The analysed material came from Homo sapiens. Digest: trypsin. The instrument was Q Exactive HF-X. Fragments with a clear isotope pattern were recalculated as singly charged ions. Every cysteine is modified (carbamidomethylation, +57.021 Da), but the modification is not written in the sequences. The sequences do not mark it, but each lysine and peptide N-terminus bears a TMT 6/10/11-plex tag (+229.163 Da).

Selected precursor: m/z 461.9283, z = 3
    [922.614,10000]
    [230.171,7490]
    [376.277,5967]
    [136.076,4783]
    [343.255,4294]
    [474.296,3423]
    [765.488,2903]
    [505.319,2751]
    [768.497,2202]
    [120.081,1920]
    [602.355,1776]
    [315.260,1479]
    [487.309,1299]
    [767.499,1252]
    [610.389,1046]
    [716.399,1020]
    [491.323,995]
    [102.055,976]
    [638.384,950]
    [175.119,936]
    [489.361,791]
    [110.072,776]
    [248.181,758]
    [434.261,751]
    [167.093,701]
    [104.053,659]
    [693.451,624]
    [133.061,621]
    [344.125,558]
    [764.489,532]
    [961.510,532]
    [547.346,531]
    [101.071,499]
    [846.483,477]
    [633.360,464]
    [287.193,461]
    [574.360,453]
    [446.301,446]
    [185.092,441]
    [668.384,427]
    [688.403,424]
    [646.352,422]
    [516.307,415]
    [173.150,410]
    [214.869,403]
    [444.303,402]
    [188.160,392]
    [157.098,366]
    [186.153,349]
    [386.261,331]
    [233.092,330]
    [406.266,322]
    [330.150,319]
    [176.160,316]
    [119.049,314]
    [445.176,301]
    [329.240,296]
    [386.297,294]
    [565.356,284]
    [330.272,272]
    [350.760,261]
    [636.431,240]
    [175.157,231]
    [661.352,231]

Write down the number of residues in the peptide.
A total of 7 residues.

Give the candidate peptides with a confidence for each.
LMQNYEK (99%)

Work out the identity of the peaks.
230.17 tag ion, 376.28 y1, 136.08 imm. Y, 343.26 b1, 474.30 b2, 505.32 y2, 602.36 b3, 315.26 a1, 487.31 y2-H2O, 716.40 b4, 102.06 imm. E, 104.05 imm. M, 101.07 imm. Q, 574.36 a3, 446.30 a2, 668.38 y3, 688.40 a4

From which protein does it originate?
Probable ATP-dependent RNA helicase DDX10 (DDX10, Q13206), residues 56 to 62.

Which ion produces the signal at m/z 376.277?
m/z 376.277 is y1: the last residue (K), charge 1+.